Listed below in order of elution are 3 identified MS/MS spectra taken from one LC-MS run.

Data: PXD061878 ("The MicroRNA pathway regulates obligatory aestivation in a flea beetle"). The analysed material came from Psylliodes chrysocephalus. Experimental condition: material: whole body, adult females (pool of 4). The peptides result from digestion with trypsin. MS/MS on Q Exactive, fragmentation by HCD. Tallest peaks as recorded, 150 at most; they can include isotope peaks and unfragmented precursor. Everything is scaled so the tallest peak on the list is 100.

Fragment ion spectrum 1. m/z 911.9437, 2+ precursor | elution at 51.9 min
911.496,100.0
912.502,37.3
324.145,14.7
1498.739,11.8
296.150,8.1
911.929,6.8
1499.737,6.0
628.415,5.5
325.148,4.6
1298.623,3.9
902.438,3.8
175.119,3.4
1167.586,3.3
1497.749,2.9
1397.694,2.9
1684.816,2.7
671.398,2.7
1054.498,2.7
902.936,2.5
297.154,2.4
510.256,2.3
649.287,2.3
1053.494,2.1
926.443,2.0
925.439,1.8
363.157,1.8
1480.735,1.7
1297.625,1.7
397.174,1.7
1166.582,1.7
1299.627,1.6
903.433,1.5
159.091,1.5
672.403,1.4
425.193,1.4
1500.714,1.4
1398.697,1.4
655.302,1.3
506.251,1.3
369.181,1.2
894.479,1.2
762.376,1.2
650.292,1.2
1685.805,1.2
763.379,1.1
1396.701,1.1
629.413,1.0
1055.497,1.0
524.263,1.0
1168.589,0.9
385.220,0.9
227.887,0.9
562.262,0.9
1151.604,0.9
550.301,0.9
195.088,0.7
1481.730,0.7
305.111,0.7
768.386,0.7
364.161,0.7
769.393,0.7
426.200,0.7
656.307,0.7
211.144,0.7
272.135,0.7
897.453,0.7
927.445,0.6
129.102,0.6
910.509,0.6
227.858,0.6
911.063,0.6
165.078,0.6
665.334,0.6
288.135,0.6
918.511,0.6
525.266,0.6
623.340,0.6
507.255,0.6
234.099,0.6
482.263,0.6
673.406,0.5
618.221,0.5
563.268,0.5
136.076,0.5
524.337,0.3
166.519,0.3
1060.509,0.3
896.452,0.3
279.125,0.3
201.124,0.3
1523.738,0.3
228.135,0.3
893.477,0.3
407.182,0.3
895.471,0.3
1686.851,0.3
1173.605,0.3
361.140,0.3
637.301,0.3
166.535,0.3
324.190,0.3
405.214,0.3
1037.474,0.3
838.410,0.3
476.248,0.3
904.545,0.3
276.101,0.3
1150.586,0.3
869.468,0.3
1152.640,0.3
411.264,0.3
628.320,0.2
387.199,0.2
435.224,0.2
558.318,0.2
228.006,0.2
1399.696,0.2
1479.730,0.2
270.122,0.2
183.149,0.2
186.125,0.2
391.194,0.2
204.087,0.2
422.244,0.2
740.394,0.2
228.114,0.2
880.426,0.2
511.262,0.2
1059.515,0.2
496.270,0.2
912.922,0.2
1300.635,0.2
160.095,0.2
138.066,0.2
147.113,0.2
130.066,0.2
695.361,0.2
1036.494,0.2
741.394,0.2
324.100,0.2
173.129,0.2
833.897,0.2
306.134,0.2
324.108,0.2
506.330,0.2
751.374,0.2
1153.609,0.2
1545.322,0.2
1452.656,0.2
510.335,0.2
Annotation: y1+ at 175.12 | y3+ at 391.19 | y5+ at 562.26 | y6+ at 649.29 | y7+ at 762.38 | y8+ at 925.44 | y9+ at 1053.49 | y10+ at 1166.58 | y11+ at 1297.63 | y12+ at 1396.70 | y13+ at 1497.75 | b2+ at 324.15 | b3+ at 425.19 | b4+ at 524.26 | b5+ at 655.30 | b6+ at 768.39 | b7+ at 896.45 | b8+ at 1059.52 | y13-H2O+ at 1479.73 | y14-NH3++ at 833.90 | b2-H2O+ at 306.13 | b3-H2O+ at 407.18 | b4-H2O+ at 506.25 | b5-H2O+ at 637.30 | b11-H2O+ at 1298.62 | b13-NH3+ at 1500.71 | a2+ at 296.15 | a4+ at 496.27 | a6+ at 740.39 | p-NH3++ at 902.44 | TV-CO internal at 173.13 | TV internal at 201.12 | WT-H2O internal at 270.12 | WT internal at 288.14 | LQY internal at 405.21 | immonium Y at 136.08 | immonium W at 159.09 | immonium W isotope at 160.10 | a2+ isotope at 297.15 | b2+ isotope at 325.15 | b3+ isotope at 426.20 | b4-H2O+ isotope at 507.26 | b4+ isotope at 525.27 | y5+ isotope at 563.27 | y6+ isotope at 650.29 | b5+ isotope at 656.31 | a6+ isotope at 741.39 | y7+ isotope at 763.38 | b6+ isotope at 769.39 | b7+ isotope at 897.45 | p-NH3++ isotope at 902.94 | p-NH3++ 2nd isotope at 903.43 | y8+ isotope at 926.44 | y8+ 2nd isotope at 927.45 | y9+ isotope at 1054.50 | y9+ 2nd isotope at 1055.50 | b8+ isotope at 1060.51 | y10+ isotope at 1167.59 | y10+ 2nd isotope at 1168.59 | b11-H2O+ isotope at 1299.63 | b11-H2O+ 2nd isotope at 1300.64 | y12+ isotope at 1397.69 | y12+ 2nd isotope at 1398.70 | y12+ 3rd isotope at 1399.70 | y13-H2O+ isotope at 1480.74 | y13-H2O+ 2nd isotope at 1481.73
Match: HWTVMLQYISGNSER at M+2
Confidence: 99%

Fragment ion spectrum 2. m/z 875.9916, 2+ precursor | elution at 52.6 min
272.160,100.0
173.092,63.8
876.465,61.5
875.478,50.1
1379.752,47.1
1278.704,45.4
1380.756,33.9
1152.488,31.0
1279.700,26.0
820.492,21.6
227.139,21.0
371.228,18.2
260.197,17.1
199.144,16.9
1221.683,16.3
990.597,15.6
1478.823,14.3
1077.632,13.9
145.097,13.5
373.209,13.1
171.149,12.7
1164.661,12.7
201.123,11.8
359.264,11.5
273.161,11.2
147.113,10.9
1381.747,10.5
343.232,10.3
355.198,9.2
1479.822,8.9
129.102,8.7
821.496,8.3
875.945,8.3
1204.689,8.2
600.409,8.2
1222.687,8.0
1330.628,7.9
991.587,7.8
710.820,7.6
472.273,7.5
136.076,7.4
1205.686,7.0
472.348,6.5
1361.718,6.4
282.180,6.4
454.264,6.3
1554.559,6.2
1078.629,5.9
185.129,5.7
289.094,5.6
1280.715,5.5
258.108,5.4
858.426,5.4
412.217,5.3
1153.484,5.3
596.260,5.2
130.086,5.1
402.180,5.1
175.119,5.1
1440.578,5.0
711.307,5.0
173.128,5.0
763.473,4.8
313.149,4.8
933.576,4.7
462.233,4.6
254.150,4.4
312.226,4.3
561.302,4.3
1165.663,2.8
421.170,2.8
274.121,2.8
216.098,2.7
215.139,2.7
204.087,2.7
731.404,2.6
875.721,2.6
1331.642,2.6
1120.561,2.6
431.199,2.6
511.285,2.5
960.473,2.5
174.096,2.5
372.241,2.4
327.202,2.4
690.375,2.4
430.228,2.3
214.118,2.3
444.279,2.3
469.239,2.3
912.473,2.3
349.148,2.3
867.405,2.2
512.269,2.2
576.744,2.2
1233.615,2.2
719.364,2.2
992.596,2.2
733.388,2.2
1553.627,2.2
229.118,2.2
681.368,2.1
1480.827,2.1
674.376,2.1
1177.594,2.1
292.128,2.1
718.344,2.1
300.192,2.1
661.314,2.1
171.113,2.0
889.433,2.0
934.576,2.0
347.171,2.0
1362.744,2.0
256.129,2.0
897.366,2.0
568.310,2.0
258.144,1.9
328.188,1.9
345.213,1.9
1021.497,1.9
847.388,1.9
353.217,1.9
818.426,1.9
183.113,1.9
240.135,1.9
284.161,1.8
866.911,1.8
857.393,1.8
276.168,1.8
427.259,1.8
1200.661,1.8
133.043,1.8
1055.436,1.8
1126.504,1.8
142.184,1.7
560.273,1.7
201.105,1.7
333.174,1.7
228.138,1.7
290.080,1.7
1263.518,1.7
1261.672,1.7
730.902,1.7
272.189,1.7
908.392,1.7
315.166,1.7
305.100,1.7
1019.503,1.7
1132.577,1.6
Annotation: y1+ at 147.11 | y2+ at 260.20 | y3+ at 359.26 | y4+ at 472.35 | y5+ at 600.41 | y6+ at 763.47 | y7+ at 820.49 | y8+ at 933.58 | y9+ at 990.60 | y10+ at 1077.63 | y11+ at 1164.66 | y12+ at 1221.68 | y13+ at 1278.70 | y14+ at 1379.75 | y14++ at 690.38 | y15+ at 1478.82 | b2+ at 173.09 | b3+ at 272.16 | b4+ at 371.23 | b5+ at 472.27 | y1-H2O+ at 129.10 | y1-NH3+ at 130.09 | y13-NH3+ at 1261.67 | y14-H2O++ at 681.37 | y15-H2O++ at 730.90 | y15-NH3++ at 731.40 | b3-H2O+ at 254.15 | b4-H2O+ at 353.22 | b5-H2O+ at 454.26 | b6-H2O+ at 511.29 | b7-H2O+ at 568.31 | b11-H2O+ at 912.47 | a2+ at 145.10 | a4+ at 343.23 | a5+ at 444.28 | AV internal at 171.11 | VV-CO internal at 171.15 | VT-CO internal at 173.13 | VT-H2O internal at 183.11 | VV internal at 199.14 | VT internal at 201.12 | TGG internal at 216.10 | VTG-H2O internal at 240.14 | VTG internal at 258.14 | VVT-H2O internal at 282.18 | YQ internal at 292.13 | VVT internal at 300.19 | VTGG internal at 315.17 | GYQ internal at 349.15 | LGYQ internal at 462.23 | immonium Y at 136.08 | b2+ isotope at 174.10 | b3+ isotope at 273.16 | y7+ isotope at 821.50 | y8+ isotope at 934.58 | y10+ isotope at 1078.63 | y11+ isotope at 1165.66 | y12+ isotope at 1222.69 | y13+ isotope at 1279.70 | y14+ isotope at 1380.76 | y15+ isotope at 1479.82 | y15+ 2nd isotope at 1480.83
Match: TAVVTGGSSGLGYQIVLK at M+1
Confidence: 99%

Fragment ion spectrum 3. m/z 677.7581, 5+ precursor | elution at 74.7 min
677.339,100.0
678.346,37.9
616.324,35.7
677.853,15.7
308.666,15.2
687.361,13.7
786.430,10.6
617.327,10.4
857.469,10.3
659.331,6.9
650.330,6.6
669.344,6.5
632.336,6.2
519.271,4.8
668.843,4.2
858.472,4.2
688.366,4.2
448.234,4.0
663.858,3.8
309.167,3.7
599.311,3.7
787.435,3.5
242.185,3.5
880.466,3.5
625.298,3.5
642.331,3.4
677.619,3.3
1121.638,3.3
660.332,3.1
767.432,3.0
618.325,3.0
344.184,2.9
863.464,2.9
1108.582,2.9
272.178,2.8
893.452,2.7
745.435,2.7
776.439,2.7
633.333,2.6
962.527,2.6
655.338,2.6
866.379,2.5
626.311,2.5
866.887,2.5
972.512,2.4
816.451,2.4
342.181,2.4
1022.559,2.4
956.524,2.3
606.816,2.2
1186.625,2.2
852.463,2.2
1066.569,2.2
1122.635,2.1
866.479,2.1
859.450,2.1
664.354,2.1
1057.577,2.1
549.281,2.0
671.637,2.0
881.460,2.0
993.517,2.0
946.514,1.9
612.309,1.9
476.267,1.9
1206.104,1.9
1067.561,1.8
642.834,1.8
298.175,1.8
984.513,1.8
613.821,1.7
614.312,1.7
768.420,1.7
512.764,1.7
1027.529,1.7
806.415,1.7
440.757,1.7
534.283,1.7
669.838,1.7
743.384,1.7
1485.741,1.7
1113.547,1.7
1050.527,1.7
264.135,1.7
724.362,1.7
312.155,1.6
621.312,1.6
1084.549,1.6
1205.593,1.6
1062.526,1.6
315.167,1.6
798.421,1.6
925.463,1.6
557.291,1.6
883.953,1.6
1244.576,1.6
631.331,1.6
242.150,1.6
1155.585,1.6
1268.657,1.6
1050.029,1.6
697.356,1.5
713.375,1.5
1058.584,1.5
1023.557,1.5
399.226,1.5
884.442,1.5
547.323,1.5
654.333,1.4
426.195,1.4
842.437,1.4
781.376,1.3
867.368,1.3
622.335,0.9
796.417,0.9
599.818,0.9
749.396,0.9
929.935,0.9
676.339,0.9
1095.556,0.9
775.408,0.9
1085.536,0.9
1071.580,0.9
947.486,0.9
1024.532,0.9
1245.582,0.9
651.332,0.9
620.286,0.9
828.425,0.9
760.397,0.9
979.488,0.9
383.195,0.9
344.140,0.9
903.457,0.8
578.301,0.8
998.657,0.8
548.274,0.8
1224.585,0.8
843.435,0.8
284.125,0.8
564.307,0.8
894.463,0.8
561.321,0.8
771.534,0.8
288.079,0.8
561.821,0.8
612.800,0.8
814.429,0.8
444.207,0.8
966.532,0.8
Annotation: y3+ at 448.23 | y4+ at 519.27 | y5+ at 616.32 | y5++ at 308.67 | y6+ at 687.36 | y6++ at 344.18 | y7+ at 786.43 | y8+ at 857.47 | y10+ at 1057.58 | y11+ at 1186.63 | b2+ at 242.19 | b8+ at 866.48 | b10+ at 1022.56 | b11+ at 1121.64 | b11++ at 561.32 | b14++ at 743.38 | b16++ at 842.44 | b20++ at 1050.03 | y12-NH3+ at 1268.66 | b17-H2O++ at 883.95 | b17-NH3++ at 884.44 | b22-NH3++ at 1155.59 | AVA internal at 242.15 | PAD internal at 284.13 | VTN internal at 315.17 | PPF internal at 342.18 | PADV internal at 383.20 | PTTV internal at 399.23 | TNVE internal at 444.21 | PTTVTN internal at 614.31 | PPFPAD internal at 625.30 | y5++ isotope at 309.17 | b11++ isotope at 561.82 | y5+ isotope at 617.33 | y5+ 2nd isotope at 618.33 | y6+ isotope at 688.37 | y7+ isotope at 787.44 | y8+ isotope at 858.47 | b10+ isotope at 1023.56 | b20++ isotope at 1050.53 | y10+ isotope at 1058.58 | b11+ isotope at 1122.64
Match: LKPPFPADVGVFGC(+57.02)PTTVTNVETVAVAPAIC(+57.02)R at M+1
Confidence: 98%